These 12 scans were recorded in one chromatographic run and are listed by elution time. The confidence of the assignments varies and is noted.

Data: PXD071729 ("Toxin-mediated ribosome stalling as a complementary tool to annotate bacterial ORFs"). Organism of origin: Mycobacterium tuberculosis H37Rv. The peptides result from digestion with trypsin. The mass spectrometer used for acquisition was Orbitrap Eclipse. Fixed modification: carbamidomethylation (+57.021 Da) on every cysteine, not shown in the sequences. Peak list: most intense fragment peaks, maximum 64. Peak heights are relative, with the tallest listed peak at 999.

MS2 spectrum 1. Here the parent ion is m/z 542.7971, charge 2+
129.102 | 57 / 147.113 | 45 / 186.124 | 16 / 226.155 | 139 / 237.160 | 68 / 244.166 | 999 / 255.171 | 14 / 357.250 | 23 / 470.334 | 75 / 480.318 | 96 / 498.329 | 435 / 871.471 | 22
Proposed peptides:
1. NVANQQAALR [0.60]
Fragment assignments: [(186.124, "a2"), (871.471, "y8")]

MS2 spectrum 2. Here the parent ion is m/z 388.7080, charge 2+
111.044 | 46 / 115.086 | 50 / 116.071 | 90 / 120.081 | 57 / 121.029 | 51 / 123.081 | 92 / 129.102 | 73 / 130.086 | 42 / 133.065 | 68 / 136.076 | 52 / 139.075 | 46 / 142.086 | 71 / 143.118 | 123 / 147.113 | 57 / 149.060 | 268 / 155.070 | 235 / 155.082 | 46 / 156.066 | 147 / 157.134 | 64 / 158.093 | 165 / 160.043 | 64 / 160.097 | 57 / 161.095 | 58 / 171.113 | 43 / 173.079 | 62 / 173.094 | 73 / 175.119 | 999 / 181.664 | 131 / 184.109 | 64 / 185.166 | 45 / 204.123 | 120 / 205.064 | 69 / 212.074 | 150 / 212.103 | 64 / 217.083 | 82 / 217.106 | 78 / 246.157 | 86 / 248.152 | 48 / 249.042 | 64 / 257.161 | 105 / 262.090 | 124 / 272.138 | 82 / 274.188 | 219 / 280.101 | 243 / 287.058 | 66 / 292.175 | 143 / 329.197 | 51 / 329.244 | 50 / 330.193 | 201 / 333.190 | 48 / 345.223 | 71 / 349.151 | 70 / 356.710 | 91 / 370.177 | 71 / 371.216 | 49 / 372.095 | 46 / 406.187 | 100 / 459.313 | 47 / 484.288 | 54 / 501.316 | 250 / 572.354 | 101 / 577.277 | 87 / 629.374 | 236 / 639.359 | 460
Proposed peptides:
1. M[Oxidation]GANIVR [0.99]
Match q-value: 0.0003; Residues the ladder does not order: N4-I5
Fragment assignments: [(158.093, "y1-NH3"), (175.119, "y1"), (205.064, "b2"), (212.103, "b3-CH4SO"), (257.161, "y2-NH3"), (274.188, "y2"), (356.710, "precursor-CH4SO++"), (484.288, "y4-NH3"), (501.316, "y4"), (572.354, "y5"), (629.374, "y6")]

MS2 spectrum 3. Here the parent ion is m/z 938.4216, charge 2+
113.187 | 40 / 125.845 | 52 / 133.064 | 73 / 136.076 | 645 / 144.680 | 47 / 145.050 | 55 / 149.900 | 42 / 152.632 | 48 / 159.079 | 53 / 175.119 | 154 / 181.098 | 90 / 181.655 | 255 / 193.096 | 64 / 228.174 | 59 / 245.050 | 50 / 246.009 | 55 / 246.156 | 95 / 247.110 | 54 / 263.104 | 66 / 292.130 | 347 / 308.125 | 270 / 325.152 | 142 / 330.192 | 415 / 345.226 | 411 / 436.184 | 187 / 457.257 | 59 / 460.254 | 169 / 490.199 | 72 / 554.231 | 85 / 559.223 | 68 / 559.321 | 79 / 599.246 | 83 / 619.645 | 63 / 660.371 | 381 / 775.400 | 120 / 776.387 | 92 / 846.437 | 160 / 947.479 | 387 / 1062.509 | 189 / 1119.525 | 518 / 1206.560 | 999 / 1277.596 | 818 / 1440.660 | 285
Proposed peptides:
1. SGYQYASGDTADTVDVAR [0.99]
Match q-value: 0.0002; Residues the ladder does not order: S1-Y3
Fragment assignments: [(136.076, "Y immonium"), (159.079, "int AS"), (175.119, "y1"), (246.156, "y2"), (292.130, "int YQ"), (308.125, "b3"), (345.226, "y3"), (436.184, "b4"), (460.254, "y4"), (559.321, "y5"), (599.246, "b5"), (660.371, "y6"), (775.400, "y7"), (846.437, "y8"), (947.479, "y9"), (1062.509, "y10"), (1119.525, "y11"), (1206.560, "y12"), (1277.596, "y13"), (1440.660, "y14")]

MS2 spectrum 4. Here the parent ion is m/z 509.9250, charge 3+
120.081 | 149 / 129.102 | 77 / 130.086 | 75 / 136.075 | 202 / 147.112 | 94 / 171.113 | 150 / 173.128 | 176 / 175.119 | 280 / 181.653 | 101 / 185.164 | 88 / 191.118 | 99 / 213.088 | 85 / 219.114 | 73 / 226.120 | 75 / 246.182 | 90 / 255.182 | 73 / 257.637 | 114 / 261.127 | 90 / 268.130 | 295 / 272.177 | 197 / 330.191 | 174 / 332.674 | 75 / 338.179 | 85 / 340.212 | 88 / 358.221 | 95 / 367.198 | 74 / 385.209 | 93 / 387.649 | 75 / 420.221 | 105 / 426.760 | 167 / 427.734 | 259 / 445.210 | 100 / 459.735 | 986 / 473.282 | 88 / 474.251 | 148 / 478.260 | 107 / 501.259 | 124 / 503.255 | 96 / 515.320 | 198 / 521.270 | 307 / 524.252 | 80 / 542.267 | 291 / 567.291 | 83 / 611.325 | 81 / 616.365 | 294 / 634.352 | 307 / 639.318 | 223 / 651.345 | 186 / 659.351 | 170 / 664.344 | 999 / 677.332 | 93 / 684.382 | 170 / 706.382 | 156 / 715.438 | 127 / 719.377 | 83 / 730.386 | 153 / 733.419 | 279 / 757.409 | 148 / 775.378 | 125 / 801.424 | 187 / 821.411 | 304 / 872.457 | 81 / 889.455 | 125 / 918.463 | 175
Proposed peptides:
1. YPPSPPPQPTQYR [0.99]
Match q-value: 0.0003; Residues the ladder does not order: Y1-P2, P3-S4, P7-Q8, T10-Q11
Fragment assignments: [(136.075, "Y immonium"), (175.119, "y1"), (261.127, "b2"), (332.674, "y5++"), (338.179, "y2"), (445.210, "b4"), (521.270, "int PPQPT"), (524.252, "b5-H2O"), (542.267, "b5"), (567.291, "y4"), (611.325, "a6"), (639.318, "b6"), (664.344, "y5"), (775.378, "y6-NH3"), (889.455, "y7")]

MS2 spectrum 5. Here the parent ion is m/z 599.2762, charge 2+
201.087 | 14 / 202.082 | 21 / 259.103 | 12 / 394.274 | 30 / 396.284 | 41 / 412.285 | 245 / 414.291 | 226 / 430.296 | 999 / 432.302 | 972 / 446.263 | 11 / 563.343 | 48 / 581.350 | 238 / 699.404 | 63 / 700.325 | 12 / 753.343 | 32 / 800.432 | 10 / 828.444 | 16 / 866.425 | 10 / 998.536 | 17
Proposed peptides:
1. EAMIAEDYQK [0.90]
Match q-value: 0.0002; Residues the ladder does not order: E1-A2, A5-K10
Fragment assignments: [(201.087, "b2"), (753.343, "y6"), (866.425, "y7")]

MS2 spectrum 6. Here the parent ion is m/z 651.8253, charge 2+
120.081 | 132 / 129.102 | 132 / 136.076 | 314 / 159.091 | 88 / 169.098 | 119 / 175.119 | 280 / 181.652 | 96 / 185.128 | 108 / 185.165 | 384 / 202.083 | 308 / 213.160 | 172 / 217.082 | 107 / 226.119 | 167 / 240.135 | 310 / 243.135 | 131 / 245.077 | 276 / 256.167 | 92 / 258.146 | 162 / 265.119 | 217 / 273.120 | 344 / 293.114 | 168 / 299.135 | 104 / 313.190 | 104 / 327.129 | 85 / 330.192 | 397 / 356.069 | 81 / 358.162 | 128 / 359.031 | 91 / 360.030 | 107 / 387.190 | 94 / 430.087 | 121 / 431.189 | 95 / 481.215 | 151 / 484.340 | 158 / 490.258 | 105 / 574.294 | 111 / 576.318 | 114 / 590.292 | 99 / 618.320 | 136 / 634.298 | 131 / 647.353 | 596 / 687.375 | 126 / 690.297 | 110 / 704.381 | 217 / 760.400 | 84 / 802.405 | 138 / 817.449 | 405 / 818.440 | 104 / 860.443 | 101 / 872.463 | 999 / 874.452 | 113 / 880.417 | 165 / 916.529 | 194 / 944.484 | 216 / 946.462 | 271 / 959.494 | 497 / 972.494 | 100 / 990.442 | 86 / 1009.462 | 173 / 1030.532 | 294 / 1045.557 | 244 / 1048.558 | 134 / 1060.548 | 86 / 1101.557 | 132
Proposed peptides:
1. SNAASPQPFRVE [0.90]
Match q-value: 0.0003; Residues the ladder does not order: S1-N2, P6-Q7, P8-E12
Fragment assignments: [(120.081, "F immonium"), (202.083, "b2"), (273.120, "b3"), (327.129, "b4-NH3"), (431.189, "b5"), (647.353, "y5"), (872.463, "y7"), (959.494, "y8"), (1030.532, "y9")]

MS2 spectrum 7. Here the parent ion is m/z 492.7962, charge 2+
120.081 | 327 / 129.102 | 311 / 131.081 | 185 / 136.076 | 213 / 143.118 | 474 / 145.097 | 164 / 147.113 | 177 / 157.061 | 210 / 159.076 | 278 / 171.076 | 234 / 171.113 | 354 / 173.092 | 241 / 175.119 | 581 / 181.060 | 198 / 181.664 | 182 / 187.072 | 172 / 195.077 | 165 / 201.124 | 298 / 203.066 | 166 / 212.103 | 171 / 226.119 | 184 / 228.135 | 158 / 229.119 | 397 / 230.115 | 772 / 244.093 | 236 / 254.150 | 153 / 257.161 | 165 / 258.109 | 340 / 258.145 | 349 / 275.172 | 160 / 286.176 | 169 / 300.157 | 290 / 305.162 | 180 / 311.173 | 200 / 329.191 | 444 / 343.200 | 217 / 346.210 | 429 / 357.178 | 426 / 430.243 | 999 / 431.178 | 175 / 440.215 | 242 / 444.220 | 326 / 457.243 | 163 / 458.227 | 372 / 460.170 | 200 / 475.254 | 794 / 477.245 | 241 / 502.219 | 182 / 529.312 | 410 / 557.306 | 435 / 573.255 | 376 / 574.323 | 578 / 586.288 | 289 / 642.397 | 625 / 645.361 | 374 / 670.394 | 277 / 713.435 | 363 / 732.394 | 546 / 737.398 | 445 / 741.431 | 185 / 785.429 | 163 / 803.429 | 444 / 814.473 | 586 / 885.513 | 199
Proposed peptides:
1. VATALVPGTR [0.99]
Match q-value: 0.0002; Residues the ladder does not order: P7-T9
Fragment assignments: [(143.118, "a2"), (171.113, "b2"), (175.119, "y1"), (254.150, "b3-H2O"), (286.176, "int TAL"), (343.200, "b4"), (430.243, "y4"), (529.312, "y5"), (642.397, "y6"), (713.435, "y7"), (814.473, "y8"), (885.513, "y9")]
Apparently also in the isolation window: SDIDAAVASAVEAQK/3 at m/z 492.25, with y1 147.113, b2 203.066, y2 275.172, y3 346.210, b4 431.178, y4 475.254, b5 502.219, b6 573.255, y5 574.323, y6 645.361, y7 732.394, y8 803.429

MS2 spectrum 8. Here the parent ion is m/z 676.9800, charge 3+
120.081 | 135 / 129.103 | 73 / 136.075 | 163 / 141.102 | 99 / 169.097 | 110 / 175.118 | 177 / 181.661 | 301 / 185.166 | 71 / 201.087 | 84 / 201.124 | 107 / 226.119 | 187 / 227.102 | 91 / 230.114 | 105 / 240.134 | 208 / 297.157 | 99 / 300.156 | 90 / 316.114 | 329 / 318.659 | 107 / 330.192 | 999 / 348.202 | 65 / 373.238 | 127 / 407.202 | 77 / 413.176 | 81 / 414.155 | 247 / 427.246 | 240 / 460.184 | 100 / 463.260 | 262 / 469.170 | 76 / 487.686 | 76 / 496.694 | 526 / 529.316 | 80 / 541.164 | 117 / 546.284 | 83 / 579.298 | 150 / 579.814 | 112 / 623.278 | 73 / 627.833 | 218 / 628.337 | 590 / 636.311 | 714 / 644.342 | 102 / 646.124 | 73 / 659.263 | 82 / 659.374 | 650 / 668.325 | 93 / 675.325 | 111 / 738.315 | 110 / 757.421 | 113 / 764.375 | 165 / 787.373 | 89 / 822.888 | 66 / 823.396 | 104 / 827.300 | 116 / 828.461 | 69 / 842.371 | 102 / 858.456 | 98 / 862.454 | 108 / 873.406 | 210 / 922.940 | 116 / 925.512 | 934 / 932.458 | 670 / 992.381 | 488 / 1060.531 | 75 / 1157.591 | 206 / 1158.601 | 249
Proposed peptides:
1. ADLCPEWPQPAQPGGSYR [0.90]
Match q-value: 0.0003; Residues the ladder does not order: A1-L3, P5-W7, P10-A11, P13-Y17
Fragment assignments: [(136.075, "Y immonium"), (175.118, "y1"), (297.157, "int QPA"), (300.156, "b3"), (318.659, "y6++"), (407.202, "y3-H2O"), (460.184, "b4"), (579.298, "y11++"), (636.311, "y6"), (764.375, "y7"), (932.458, "y9"), (1060.531, "y10"), (1157.591, "y11"), (1158.601, "y11 isotope")]

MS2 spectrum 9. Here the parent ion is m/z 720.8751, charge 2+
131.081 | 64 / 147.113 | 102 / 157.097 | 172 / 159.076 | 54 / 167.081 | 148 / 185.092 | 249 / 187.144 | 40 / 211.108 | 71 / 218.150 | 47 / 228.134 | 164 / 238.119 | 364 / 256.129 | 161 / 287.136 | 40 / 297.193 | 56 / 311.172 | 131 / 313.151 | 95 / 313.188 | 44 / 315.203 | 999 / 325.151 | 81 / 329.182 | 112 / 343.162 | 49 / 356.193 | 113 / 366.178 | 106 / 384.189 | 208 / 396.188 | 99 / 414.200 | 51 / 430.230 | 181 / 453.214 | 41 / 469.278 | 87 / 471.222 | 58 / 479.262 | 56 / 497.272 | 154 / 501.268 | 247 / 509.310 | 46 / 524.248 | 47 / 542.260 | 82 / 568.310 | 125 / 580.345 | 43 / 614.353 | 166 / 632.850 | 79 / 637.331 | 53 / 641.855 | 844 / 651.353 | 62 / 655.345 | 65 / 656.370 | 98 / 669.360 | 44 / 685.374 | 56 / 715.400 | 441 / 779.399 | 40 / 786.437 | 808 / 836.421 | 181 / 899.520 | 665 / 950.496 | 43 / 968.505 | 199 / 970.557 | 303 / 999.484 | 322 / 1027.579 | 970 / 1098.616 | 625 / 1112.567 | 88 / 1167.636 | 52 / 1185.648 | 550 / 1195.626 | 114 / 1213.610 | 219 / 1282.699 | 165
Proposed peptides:
1. VQTIYGGTTEIMK [0.90]
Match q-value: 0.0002; Residues the ladder does not order: V1-Q2, G7-M12
Fragment assignments: [(147.113, "y1"), (211.108, "b2-NH3"), (228.134, "b2"), (311.172, "b3-H2O"), (329.182, "b3"), (779.399, "y7"), (836.421, "y8"), (999.484, "y9"), (1112.567, "y10"), (1213.610, "y11")]
Apparently also in the isolation window: ASPSAGALATIADPAK/2 at m/z 720.89, with b2 159.076, y2 218.150, b3 256.129, y3 315.203, b4 343.162, b5 414.200, y4 430.230, b6 471.222, y5 501.268, b7 542.260, y6 614.353, b8 655.345, y7 715.400, y8 786.437, y9 899.520, y10 970.557, y11 1027.579, y12 1098.616, y13 1185.648, y14 1282.699

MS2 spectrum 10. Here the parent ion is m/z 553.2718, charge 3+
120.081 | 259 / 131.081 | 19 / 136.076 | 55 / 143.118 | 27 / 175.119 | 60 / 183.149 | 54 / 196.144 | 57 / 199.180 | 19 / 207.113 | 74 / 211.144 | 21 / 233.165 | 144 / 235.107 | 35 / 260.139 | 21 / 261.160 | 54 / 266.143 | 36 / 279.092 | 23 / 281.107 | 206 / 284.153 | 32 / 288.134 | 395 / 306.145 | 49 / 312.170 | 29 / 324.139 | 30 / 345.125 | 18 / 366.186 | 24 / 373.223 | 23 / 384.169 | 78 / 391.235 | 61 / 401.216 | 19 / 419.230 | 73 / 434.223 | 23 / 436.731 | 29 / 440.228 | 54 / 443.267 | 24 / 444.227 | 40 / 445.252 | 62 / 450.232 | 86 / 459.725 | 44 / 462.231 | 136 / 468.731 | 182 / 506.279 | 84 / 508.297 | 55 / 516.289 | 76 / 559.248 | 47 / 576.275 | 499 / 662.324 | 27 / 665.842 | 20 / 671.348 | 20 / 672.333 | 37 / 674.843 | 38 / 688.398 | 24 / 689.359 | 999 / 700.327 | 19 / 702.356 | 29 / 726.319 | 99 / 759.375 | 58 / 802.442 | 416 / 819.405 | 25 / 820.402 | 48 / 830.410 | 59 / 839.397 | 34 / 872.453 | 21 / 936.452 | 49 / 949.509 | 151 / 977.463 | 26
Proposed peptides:
1. AYLYGLM[Oxidation]AGGEAGVNR [0.90]
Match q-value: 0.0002; Residues the ladder does not order: A1-Y2, L3-M7, G10-E11, G13-N15
Fragment assignments: [(136.076, "Y immonium"), (175.119, "y1"), (207.113, "a2"), (235.107, "b2"), (445.252, "y4"), (516.289, "y5"), (702.356, "y7"), (759.375, "y8"), (830.410, "y9")]

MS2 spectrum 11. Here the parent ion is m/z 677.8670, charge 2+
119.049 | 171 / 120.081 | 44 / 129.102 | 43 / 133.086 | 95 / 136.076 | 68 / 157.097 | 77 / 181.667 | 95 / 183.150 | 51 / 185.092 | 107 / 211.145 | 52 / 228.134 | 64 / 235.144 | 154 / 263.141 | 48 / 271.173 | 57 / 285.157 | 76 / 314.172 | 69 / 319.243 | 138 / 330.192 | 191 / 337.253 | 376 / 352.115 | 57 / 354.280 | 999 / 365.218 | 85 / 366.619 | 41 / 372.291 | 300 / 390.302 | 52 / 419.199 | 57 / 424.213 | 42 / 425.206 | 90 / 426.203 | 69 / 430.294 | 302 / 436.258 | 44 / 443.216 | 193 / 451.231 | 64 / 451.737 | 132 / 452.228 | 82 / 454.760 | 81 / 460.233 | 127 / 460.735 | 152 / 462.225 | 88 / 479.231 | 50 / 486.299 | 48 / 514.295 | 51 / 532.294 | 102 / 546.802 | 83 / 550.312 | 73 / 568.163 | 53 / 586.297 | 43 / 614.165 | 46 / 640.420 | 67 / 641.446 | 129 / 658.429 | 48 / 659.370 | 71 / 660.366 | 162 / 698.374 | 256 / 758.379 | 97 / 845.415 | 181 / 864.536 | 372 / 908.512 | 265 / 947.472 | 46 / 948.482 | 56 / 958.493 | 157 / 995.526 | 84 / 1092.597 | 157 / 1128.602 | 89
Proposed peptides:
1. VYPSPLPDEPLK [0.90]
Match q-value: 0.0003; Residues the ladder does not order: V1-Y2, P3-S4, P5-L6, P7-K12
Fragment assignments: [(129.102, "y1-H2O"), (136.076, "Y immonium"), (235.144, "a2"), (263.141, "b2"), (454.760, "y8++"), (546.802, "y10++"), (698.374, "y6"), (908.512, "y8"), (1092.597, "y10")]

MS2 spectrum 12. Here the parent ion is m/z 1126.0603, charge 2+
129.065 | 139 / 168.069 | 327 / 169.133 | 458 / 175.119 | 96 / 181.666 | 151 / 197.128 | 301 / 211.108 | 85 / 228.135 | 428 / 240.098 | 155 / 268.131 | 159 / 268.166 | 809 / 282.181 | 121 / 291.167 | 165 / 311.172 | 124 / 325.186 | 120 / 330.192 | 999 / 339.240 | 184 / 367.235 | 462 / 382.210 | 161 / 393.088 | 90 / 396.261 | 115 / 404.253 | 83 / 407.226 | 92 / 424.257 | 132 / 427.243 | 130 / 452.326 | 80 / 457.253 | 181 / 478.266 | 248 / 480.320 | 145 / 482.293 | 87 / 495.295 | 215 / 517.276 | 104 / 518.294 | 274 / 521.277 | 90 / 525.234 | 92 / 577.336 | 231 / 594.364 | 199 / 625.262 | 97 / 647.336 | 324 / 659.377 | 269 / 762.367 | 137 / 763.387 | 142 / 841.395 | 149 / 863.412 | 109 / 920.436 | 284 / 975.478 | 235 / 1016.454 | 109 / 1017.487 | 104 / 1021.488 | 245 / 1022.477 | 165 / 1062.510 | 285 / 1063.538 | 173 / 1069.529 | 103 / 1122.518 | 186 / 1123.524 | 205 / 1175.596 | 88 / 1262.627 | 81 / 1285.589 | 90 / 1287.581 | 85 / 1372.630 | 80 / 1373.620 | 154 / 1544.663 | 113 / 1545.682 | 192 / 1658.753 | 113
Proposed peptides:
1. LNPVAVIGDSYTTGTDEGGLGSK [0.99]
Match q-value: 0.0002; Residues the ladder does not order: G8-D9, G21-K23
Fragment assignments: [(211.108, "b2-NH3"), (228.135, "b2"), (268.166, "int PVA"), (291.167, "y3"), (311.172, "int NPV"), (325.186, "b3"), (367.235, "int PVAV"), (382.210, "int NPVA"), (396.261, "a4"), (404.253, "y4"), (407.226, "b4-NH3"), (424.257, "b4"), (478.266, "b5-NH3"), (480.320, "int PVAVI"), (495.295, "b5"), (518.294, "y6"), (577.336, "b6-NH3"), (594.364, "b6"), (647.336, "y7"), (762.367, "y8"), (863.412, "y9"), (920.436, "y10"), (1021.488, "y11"), (1069.529, "y22++"), (1122.518, "y12"), (1123.524, "y12 isotope"), (1285.589, "y13"), (1372.630, "y14"), (1544.663, "y16")]